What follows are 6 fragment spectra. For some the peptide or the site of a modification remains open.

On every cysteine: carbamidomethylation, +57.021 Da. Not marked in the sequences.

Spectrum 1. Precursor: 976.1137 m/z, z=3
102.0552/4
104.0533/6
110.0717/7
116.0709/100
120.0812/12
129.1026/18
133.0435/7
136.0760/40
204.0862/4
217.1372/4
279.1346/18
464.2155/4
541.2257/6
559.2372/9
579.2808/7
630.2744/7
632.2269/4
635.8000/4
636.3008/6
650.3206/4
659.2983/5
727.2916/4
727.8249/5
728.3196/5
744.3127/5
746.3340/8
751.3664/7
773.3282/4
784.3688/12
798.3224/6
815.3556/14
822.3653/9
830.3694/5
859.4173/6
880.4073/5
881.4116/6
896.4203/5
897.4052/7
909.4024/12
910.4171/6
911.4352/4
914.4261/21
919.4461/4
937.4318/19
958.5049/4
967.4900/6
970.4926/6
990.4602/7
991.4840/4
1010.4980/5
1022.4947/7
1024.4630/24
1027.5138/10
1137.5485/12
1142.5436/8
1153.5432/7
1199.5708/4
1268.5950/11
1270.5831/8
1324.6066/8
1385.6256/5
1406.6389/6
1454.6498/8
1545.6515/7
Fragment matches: 102.06 immonium E, 104.05 immonium M, 116.07 y1, 133.04 immonium C(cam), 136.08 immonium Y, 279.13 y2, 464.22 KGDY internal, 541.23 b6-18, 559.24 b6, 579.28 y5, 630.27 b7, 650.32 y6, 727.29 b8-17, 744.31 b8, 751.37 y7, 798.32 b9-17, 815.36 b9, 880.41 y8, 896.42 b10-18, 897.41 b10-17, 914.43 b10, 937.43 y9, 1010.50 b11-17, 1024.46 y10, 1027.51 b11, 1137.55 y11, 1142.54 b12, 1199.57 b13, 1268.60 y12, 1270.58 b14, 1324.61 b27^2+, 1385.63 b15, 1545.65 b16
Potential peptides:
1) AEGSDVANAVLDGADCIMLSGETAKGDYP, probability 0.99

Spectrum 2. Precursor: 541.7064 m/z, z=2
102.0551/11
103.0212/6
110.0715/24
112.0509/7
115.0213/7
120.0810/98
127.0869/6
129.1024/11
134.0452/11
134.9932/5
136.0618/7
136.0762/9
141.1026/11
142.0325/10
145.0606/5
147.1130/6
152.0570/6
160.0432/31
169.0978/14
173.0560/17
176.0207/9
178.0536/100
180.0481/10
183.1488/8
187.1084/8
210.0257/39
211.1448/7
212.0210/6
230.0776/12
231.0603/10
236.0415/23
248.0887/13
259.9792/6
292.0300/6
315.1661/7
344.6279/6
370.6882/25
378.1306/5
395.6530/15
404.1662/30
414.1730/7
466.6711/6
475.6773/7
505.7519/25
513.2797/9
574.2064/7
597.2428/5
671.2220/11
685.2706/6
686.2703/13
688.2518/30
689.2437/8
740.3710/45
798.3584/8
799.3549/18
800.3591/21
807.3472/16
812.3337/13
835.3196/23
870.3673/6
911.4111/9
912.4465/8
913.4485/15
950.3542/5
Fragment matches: 102.06 immonium E, 110.07 immonium H, 120.08 immonium F, 134.05 y1, 230.08 y2-18, 231.06 y2-17, 248.09 y2, 344.63 b5^2+, 378.13 y3-17, 414.17 b3, 466.67 b7-17^2+, 574.21 b4, 671.22 b5-17, 688.25 b5, 835.32 b6
Potential peptides:
1) FEHCNFND, probability 0.98

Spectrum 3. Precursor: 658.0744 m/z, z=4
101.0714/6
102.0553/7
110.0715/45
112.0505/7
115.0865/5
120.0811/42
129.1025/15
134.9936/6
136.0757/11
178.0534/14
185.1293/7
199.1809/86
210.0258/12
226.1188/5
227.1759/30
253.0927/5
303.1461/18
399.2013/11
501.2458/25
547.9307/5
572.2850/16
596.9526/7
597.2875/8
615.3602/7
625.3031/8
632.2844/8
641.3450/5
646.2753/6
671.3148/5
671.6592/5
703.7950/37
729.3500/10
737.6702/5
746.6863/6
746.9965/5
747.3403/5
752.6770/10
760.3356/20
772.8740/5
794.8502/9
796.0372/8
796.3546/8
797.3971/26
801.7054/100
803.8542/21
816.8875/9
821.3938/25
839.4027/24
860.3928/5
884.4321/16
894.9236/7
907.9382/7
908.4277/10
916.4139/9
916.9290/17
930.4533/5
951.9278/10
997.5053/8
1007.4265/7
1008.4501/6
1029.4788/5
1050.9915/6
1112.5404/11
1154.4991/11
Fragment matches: 101.07 immonium Q, 102.06 immonium E, 110.07 immonium H, 120.08 immonium F, 185.13 LA internal, 199.18 a2, 226.12 PQ internal, 227.18 b2, 253.09 HD internal, 303.15 y2, 399.20 y7^2+, 501.25 y4, 572.29 y5, 625.30 y11^2+, 671.31 y17^3+, 752.68 y19^3+, 797.40 y7, 801.71 y20^3+, 816.89 b13^2+, 839.40 y21^3+, 884.43 y8, 907.94 b15-18^2+, 908.43 b15-17^2+, 916.93 b15^2+, 997.51 y9, 1112.54 y10
Potential peptides:
1) IIFEDDRCLAFHDISPQAPTHF, probability 0.99

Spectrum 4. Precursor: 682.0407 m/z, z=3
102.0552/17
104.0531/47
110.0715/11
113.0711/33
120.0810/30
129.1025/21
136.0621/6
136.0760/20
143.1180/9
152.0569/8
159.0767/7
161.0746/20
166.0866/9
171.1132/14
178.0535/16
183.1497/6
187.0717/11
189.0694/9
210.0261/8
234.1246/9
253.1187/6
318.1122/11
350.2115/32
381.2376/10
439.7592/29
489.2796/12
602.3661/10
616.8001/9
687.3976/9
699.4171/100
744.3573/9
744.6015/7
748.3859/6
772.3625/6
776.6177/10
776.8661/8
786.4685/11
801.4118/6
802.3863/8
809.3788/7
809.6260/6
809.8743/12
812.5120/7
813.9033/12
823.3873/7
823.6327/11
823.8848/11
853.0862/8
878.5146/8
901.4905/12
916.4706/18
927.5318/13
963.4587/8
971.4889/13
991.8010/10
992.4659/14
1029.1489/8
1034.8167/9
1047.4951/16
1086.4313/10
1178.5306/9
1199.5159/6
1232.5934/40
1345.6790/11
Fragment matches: 102.06 immonium E, 120.08 immonium F, 234.12 a2, 350.21 y6^2+, 489.28 y4, 602.37 y5, 616.80 b11^2+, 687.40 b6, 699.42 y6, 748.39 y14-18^2+, 786.47 b7, 901.49 b8, 927.53 y8, 971.49 b9-17, 1232.59 b11, 1345.68 b12
Potential peptides:
1) NFIRGVVDSEDLPLNISR, probability 0.90

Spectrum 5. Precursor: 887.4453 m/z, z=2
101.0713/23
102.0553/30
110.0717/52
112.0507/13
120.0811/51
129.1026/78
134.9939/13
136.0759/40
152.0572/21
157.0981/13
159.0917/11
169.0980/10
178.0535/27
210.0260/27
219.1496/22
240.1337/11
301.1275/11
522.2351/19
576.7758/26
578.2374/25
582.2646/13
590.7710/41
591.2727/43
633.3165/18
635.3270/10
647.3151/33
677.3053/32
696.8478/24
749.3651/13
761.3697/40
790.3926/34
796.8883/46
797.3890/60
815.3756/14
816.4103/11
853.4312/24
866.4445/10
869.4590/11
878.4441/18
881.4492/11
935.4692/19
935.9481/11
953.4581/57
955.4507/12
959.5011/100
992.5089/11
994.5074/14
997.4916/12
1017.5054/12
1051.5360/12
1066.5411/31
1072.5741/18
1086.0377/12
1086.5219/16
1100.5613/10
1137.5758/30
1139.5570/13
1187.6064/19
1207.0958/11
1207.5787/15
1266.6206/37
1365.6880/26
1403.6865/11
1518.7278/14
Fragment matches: 102.06 immonium E, 129.10 a2, 157.10 b2, 522.24 y4, 635.33 y5, 749.37 y6, 815.38 b8, 878.44 precursor-18^2+, 959.50 y8, 1072.57 y9, 1139.56 b11, 1187.61 y10, 1403.69 y12, 1518.73 y13
Potential peptides:
1) GVVDSEDLPLNISREM, probability 0.99

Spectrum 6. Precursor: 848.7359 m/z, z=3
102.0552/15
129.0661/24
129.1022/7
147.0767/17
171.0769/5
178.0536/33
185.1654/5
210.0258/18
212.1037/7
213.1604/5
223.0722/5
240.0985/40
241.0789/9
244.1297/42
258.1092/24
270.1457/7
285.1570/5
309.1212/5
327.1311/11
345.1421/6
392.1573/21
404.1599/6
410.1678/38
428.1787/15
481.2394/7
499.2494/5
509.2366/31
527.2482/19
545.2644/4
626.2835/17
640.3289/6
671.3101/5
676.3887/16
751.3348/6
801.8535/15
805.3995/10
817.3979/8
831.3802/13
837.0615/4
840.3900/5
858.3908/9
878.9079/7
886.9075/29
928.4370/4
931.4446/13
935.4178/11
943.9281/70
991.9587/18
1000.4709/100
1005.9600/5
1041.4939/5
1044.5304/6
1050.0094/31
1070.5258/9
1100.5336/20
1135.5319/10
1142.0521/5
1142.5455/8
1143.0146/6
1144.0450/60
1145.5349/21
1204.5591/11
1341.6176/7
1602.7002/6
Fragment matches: none
Potential peptides: unknown

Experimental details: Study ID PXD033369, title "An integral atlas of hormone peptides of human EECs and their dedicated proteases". The sample was taken from Homo sapiens. Proteins were subjected to digestion with trypsin. What were the spectra measured on? Orbitrap Exploris 480.